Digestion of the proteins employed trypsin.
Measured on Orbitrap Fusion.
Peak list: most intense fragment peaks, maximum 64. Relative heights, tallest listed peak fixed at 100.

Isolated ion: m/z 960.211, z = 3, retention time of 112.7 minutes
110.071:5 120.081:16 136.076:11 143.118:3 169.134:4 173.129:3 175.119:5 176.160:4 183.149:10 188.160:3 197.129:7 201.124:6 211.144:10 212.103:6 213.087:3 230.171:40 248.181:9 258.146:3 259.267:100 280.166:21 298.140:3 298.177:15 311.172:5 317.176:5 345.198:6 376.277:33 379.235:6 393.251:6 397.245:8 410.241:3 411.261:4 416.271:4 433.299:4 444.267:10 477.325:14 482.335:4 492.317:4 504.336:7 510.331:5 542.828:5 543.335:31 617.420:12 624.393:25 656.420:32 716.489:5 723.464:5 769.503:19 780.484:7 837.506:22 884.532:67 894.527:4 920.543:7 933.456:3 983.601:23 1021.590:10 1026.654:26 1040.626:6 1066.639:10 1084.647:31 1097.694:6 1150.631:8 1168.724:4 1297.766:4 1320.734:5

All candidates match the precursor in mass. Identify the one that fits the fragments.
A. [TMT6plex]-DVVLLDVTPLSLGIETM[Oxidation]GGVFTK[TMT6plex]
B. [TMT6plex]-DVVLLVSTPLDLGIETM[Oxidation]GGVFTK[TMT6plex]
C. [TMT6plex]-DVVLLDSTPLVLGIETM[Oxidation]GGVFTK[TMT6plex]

A, that is, [TMT6plex]-DVVLLDVTPLSLGIETM[Oxidation]GGVFTK[TMT6plex].

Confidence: 99%
Fragment assignments: 120.08 [F immonium] | 173.13 [int VT-CO] | 183.15 [int PL-CO] | 201.12 [int VT] | 211.14 [int PL] | 230.17 [intact tag] | 258.15 [int SLG] | 280.17 [int VTP-H2O] | 298.18 [int VTP] | 345.20 [b_1] | 376.28 [y_1] | 411.26 [int VTPL] | 416.27 [a_2] | 444.27 [b_2] | 477.33 [y_2] | 543.34 [b_3] | 624.39 [y_3] | 656.42 [b_4] | 723.46 [y_4] | 769.50 [b_5] | 780.48 [y_5] | 837.51 [y_6] | 884.53 [b_6] | 920.54 [y_7-CH4SO] | 983.60 [b_7] | 1021.59 [y_8-CH4SO] | 1066.64 [b_8-H2O] | 1084.65 [b_8] | 1150.63 [y_9-CH4SO] | 1320.73 [y_11-CH4SO]